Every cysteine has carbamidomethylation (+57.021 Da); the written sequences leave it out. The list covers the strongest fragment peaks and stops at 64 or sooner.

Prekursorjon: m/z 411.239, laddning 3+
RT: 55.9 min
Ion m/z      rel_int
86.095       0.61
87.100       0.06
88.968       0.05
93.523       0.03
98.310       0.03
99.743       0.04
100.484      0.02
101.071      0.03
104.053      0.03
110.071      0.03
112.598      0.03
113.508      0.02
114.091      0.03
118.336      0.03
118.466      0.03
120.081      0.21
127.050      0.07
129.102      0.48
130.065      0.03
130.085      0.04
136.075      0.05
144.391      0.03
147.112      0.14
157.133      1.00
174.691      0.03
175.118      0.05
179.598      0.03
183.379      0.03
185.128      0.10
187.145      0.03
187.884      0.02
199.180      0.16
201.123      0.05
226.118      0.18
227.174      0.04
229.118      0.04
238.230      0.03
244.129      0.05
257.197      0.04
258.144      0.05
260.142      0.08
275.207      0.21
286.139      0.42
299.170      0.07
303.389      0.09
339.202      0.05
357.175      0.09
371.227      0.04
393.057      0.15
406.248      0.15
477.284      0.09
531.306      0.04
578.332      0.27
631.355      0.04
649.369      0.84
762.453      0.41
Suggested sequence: AIGDLIATAMKK (confidence 0.99)
Modified residues: none; Share of listed intensity explained: 79%; Bond coverage: 9 of 11; Measured neutral mass: 1230.695 Da; Order not fixed by the main ion series: A1-I2, G3-D4
Fragment assignments:
147.112 y1
275.207 y2
406.248 y3
477.284 y4
578.332 y5
649.369 y6
762.453 y7
185.128 b2
357.175 b4
129.102 y1-H2O
130.085 y1-NH3
257.197 y2-H2O
631.355 y6-H2O
157.133 a2
199.180 internal LI-CO
201.123 internal DL-CO
226.118 internal ATA-H2O
227.174 internal LI
229.118 internal DL
244.129 internal ATA
260.142 internal MK
286.139 internal IGD
86.095 imm L/I
104.053 imm M

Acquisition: Species of origin: Schistosoma mansoni. Experimental condition: material: esophageal fragment of adult worm; time: adult, 45 days after mouse infection. Cleaved with trypsin. MS instrument: Q Exactive HF.